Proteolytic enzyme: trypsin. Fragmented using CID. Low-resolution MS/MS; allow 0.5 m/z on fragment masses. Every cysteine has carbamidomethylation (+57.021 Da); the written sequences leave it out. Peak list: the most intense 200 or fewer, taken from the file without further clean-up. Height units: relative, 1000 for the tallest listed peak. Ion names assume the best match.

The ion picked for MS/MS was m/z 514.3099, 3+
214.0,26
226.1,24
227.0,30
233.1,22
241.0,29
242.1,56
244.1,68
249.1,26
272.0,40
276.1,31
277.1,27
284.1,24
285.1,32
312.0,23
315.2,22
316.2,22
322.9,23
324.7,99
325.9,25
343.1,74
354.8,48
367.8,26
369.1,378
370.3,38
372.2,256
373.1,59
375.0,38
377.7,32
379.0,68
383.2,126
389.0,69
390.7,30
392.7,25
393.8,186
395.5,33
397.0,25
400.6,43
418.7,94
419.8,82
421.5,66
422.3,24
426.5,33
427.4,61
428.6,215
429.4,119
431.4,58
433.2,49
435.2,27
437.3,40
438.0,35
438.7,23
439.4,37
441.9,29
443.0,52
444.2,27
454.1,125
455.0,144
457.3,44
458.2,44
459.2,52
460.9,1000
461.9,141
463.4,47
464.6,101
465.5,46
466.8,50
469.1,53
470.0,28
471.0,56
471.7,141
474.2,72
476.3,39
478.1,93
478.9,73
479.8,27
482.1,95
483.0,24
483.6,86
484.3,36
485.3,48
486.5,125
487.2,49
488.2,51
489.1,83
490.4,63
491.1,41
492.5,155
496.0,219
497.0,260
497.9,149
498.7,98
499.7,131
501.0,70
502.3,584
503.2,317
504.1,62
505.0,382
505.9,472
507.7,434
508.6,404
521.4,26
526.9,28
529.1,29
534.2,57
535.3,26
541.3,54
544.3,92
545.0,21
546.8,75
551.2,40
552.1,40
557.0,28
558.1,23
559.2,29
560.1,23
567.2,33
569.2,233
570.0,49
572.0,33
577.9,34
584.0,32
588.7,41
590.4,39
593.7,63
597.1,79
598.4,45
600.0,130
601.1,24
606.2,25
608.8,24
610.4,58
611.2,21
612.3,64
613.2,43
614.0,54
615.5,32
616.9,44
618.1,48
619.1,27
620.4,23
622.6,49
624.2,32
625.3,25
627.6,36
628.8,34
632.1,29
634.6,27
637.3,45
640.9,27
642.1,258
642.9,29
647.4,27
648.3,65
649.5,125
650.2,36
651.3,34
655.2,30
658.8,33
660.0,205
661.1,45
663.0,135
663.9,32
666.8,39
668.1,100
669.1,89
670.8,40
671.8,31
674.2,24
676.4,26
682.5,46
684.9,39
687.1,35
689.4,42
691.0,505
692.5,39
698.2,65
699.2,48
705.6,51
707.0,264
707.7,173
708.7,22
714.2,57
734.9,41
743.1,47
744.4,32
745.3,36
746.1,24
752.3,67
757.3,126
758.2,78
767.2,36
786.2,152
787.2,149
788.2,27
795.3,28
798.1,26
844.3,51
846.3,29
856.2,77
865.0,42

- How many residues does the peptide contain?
  14 amino acid residues.

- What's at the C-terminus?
  Lysine, symbol K.

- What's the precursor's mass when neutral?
  1539.908 Da, i.e. (m/z − 1.00728) × 3.

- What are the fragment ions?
  569.2  y5
496.0  y9²⁺
544.3  y10²⁺
707.0  y13²⁺
324.7  b6²⁺
600.0  b11²⁺
649.5  b12²⁺ or y12-H2O²⁺
570.0  y5 M+1

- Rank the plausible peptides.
  - KPEVPPPKVPEVPK: near certain, 99%

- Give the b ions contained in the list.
  b6 and b11.

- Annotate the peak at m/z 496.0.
  m/z 496.0 is y9²⁺: the last 9 residues (PPKVPEVPK), charge 2+.

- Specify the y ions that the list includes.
  y5, y9, y10 and y13.